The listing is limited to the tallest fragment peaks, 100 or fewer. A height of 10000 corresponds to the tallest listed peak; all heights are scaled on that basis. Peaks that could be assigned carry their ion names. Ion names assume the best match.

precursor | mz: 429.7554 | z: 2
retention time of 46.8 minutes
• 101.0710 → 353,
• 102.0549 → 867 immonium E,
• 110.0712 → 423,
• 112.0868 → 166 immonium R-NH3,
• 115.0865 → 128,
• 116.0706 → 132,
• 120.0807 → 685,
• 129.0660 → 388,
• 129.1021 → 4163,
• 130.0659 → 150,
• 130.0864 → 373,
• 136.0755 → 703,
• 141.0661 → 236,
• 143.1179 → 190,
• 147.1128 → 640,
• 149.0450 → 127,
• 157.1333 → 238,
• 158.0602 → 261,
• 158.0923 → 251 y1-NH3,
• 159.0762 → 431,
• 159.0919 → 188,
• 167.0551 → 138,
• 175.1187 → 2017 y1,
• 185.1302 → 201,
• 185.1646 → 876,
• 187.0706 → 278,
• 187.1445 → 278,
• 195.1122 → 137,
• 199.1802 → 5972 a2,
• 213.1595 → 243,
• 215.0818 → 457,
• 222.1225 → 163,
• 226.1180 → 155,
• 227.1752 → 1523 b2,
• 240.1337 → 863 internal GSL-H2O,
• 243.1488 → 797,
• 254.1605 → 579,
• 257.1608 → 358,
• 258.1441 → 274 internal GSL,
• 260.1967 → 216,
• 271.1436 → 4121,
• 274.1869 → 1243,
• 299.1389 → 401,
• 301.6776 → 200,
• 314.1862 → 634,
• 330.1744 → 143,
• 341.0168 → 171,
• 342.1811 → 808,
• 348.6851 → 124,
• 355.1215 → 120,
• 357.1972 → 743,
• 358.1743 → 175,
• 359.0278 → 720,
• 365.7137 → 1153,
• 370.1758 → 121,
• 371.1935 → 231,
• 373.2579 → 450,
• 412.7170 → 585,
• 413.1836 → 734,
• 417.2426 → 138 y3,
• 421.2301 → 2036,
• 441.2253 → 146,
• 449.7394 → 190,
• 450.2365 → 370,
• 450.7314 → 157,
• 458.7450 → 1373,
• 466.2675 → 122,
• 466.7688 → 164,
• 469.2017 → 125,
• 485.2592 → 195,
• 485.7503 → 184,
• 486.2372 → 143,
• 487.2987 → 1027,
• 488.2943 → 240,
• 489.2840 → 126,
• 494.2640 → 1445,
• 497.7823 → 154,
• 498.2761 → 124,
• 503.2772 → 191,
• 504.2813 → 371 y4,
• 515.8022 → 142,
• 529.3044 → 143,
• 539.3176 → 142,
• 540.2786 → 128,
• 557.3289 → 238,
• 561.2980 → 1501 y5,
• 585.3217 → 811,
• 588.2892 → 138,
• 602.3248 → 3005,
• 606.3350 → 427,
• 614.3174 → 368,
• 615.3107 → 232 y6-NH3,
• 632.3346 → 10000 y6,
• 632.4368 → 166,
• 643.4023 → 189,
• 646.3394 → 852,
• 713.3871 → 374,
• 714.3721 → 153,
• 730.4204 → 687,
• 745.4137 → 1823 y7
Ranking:
1) LIAGSLER	firm
Theoretical neutral mass: 857.4971 Da
Share of listed intensity explained: 37%
Bond coverage: 6 of 7
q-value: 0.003

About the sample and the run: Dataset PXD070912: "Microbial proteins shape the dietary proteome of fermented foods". Sample conditions: material: tempeh; extract: SDS lysate, S-Trap tryptic peptides. Digestion of the proteins employed trypsin. Spectra were recorded on Orbitrap Exploris 480 using HCD fragmentation.